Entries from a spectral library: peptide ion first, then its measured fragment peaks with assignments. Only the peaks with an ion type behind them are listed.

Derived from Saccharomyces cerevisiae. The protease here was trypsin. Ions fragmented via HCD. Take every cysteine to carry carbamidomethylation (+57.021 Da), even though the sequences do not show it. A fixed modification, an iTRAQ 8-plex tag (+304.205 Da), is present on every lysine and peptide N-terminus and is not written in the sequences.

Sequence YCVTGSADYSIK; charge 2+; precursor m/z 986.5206
305.214 639 intact tag
440.283 443 a1+
451.320 975 y1+
468.278 821 b1+
564.403 204 y2+
600.314 305 a2+
628.308 999 b2+
651.438 267 y3+
699.382 316 a3+
727.377 542 b3+
800.425 133 a4+
814.499 407 y4+
828.424 256 b4+
885.445 194 b5+
972.472 173 b6+
1043.513 171 b7+
1087.595 146 y7+
1144.624 162 y8+
1158.539 433 b8+
Posterior probability: 0.99